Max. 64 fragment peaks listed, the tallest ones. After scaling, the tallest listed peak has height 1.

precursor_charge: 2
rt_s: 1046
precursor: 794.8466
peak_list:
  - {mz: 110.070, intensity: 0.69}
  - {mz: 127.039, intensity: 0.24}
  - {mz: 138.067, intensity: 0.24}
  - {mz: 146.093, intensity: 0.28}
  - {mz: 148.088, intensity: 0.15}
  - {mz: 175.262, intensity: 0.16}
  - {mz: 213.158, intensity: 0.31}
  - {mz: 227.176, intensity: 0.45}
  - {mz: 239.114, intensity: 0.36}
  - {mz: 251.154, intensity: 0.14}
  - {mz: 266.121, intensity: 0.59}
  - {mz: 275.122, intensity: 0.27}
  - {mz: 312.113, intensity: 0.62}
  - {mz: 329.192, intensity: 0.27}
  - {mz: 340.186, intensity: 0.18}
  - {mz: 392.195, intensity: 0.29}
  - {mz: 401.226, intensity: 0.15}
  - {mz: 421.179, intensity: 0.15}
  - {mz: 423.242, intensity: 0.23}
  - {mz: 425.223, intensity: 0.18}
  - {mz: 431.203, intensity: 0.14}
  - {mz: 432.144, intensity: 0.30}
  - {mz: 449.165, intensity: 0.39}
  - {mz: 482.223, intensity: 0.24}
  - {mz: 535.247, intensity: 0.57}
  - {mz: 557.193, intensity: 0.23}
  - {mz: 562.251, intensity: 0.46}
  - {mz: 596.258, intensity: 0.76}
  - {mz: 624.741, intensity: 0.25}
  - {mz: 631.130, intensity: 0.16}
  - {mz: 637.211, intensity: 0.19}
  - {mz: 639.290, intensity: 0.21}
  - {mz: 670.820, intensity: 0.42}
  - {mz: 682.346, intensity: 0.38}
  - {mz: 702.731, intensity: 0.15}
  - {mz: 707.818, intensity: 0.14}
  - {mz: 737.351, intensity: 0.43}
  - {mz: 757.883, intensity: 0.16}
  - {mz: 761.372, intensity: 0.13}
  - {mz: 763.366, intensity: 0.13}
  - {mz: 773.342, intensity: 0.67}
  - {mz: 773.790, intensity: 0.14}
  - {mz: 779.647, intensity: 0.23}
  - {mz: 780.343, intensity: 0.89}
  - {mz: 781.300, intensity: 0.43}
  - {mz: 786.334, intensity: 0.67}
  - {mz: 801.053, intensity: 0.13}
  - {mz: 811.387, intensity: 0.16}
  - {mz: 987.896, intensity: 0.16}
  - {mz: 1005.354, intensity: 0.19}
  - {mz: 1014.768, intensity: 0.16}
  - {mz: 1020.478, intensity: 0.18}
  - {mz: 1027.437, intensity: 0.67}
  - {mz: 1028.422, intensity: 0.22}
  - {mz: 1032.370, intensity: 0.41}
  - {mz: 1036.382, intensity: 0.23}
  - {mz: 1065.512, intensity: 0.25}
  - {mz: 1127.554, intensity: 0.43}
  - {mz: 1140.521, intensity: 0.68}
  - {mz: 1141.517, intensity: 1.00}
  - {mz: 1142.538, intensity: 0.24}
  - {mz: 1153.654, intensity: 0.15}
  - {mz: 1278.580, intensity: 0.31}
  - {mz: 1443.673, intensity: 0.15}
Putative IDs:
* [Carbamyl]-MHHIGC[Carbamidomethyl]QLC[Carbamidomethyl]FSR (weak, 40%)
* none of these (weak, 60%)
Matched peaks: 110.070 = imm H, 312.113 = b2, 392.195 = y3-NH3, 421.179 = a3, 449.165 = b3, 562.251 = b4, 639.290 = y10^2, 682.346 = y5, 707.818 = y11^2, 786.334 = parent-NH3^2, 1027.437 = y8, 1140.521 = y9

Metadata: Digestion enzyme: trypsin. Which fragmentation method? CID.